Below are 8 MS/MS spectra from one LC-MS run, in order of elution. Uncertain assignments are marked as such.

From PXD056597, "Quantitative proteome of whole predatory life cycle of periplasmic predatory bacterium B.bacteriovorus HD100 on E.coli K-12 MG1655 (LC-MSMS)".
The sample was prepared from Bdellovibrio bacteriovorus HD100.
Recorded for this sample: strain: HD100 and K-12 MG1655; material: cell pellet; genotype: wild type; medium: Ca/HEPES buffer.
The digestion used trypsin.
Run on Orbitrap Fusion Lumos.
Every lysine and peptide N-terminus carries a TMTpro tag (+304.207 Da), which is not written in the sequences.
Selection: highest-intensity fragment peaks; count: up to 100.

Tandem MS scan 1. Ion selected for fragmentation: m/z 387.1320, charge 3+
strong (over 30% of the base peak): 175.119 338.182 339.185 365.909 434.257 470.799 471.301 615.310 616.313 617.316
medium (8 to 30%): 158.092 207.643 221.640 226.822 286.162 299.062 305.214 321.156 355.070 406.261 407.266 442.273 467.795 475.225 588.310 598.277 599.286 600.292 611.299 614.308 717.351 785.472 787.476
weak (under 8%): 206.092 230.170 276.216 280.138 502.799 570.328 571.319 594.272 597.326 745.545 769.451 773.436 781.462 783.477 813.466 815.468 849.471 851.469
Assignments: no ion series assigned
Best hit: no confident match

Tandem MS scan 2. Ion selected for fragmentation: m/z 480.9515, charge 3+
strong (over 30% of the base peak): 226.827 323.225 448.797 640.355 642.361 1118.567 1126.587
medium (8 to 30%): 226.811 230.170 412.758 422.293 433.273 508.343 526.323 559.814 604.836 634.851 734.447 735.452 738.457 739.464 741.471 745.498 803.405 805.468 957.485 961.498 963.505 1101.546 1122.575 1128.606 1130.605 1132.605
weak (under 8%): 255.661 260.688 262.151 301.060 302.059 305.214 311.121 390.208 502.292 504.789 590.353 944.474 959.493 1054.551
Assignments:
* 262.151 = y2
* 390.208 = y3
* 504.789 = y6²⁺
* 433.273 = b1
* 526.323 = b4²⁺
* 590.353 = b5²⁺
* 305.214 = whole tag
Best hit: QKEGQSR, 30%

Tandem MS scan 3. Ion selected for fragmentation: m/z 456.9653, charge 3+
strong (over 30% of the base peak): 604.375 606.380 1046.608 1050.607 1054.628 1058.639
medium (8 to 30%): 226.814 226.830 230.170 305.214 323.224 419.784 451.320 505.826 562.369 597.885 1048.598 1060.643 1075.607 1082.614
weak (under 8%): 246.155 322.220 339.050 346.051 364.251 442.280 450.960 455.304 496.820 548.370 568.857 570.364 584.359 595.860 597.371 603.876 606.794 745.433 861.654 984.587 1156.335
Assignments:
* 246.155 = y2
* 419.784 = b2²⁺
* 455.304 = b3²⁺
* 505.826 = b4²⁺
* 562.369 = b5²⁺
* 597.885 = b6²⁺
* 442.280 = y4-H2O
* 496.820 = b4-H2O²⁺
* 450.960 = precursor-H2O³⁺
* 305.214 = whole tag
Best hit: TKATIAR, 65%

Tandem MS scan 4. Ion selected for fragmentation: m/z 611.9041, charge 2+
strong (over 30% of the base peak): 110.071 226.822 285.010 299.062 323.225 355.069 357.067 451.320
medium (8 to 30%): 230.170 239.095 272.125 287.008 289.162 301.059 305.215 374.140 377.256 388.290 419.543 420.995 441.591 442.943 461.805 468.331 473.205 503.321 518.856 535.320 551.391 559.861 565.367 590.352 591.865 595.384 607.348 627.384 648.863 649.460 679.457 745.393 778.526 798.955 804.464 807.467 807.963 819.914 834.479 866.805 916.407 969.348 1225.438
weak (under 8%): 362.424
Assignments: no ion series assigned
Best hit: unassigned

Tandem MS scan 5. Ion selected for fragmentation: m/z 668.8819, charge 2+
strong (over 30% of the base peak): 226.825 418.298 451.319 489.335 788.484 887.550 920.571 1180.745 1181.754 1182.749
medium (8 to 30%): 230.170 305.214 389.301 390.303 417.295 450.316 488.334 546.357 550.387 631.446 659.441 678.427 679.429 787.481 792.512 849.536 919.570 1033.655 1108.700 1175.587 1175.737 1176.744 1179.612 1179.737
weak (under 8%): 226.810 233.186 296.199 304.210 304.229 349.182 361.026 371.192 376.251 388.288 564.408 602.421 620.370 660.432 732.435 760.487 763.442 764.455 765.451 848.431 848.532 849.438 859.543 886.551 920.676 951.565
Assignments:
* 349.182 = y3
* 848.431 = y7
* 376.251 = b1
* 489.335 = b2
* 602.421 = b3
* 788.484 = b4
* 859.543 = b5
* 305.214 = whole tag
Best hit: AILWAESSR, 35%
Another precursor seems to contribute: IAGLEVK (2+), giving y1 451.319, b3 546.357, y2 550.387, b4 659.441, y3 679.429, y4 792.512, y5 849.536, b6 887.550, y6 920.571

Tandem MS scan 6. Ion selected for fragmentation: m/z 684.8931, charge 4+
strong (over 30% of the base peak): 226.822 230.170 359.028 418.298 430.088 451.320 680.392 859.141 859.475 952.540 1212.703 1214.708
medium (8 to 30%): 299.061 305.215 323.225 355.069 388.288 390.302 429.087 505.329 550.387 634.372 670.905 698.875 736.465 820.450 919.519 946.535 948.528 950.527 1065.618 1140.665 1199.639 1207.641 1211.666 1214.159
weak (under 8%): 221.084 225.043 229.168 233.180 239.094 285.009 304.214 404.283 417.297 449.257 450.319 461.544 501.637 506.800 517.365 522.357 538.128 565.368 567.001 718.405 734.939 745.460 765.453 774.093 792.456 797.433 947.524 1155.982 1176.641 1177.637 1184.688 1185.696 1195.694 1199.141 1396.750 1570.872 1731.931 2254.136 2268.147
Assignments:
* 304.214 = y2²⁺
* 736.465 = y3
* 1396.750 = y8
* 698.875 = y8²⁺
* 418.298 = b1
* 565.368 = b2
* 680.392 = b3
* 670.905 = b6²⁺
* 734.939 = b7²⁺
* 390.302 = a1
* 305.215 = whole tag
Best hit: LFDLKDQQEQFEKR, 85%

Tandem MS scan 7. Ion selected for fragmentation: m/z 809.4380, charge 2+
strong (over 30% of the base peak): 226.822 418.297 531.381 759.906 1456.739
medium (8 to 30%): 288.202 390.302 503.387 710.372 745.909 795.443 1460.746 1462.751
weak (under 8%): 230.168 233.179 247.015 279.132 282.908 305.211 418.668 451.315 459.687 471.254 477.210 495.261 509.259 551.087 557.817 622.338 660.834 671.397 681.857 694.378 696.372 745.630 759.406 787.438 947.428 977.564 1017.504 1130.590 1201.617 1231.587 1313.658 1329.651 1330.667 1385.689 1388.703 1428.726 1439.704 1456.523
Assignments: no ion series assigned
Best hit: unassigned

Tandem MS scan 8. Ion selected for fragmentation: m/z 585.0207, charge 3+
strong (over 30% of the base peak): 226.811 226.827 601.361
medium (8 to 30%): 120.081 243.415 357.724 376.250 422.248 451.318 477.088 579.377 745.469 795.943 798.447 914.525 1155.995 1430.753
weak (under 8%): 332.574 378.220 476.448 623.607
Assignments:
* 451.318 = y1
* 579.377 = y2
* 376.250 = b1
* 601.361 = b3
* 914.525 = b6
* 120.081 = Imm-F
Best hit: APQIEAFLQK, 95%